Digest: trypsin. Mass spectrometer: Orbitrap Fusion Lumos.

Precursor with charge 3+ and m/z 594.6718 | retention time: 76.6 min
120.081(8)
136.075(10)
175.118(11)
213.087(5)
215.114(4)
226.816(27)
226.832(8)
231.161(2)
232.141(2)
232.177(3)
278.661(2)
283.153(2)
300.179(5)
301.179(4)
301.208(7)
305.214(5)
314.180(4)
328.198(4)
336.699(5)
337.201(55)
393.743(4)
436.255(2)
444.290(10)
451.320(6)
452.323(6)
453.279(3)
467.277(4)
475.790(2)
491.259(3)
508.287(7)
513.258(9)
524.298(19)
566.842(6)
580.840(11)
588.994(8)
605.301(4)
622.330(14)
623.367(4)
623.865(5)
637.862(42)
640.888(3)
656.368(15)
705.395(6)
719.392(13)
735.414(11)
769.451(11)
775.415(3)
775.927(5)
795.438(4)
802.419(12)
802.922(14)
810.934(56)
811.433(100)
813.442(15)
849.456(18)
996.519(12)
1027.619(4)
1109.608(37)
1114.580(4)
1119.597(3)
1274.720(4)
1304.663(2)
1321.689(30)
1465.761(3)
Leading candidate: (tmtpro)-RPDLFNLNYLGR
Chance of being right: 99%
Mods: a TMTpro tag on the N-terminus; Precursor error: +1.5 ppm; Cleavages seen: 10 of 11; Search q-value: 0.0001; Precursor neutral mass: 1780.994 Da
Ions assigned:
120.08	imm(F)
136.08	imm(Y)
175.12	y1
213.09	int PD
215.11	y2-NH3
231.16	b1^2
232.14	y2
305.21	cleaved tag
328.20	y3-NH3
337.20	b3^2
393.74	b4^2
467.28	b5^2
491.26	y4-NH3
508.29	y4
524.30	b6^2
580.84	b7^2
588.99	parent-NH3^3
605.30	y5-NH3
622.33	y5
637.86	b8^2
656.37	b3-NH3
719.39	b9^2
735.41	y6
769.45	b4-NH3
795.44	b11-H2O^2
849.46	y7
996.52	y8
1109.61	y9
1274.72	b8
1304.66	y11-NH3
1321.69	y11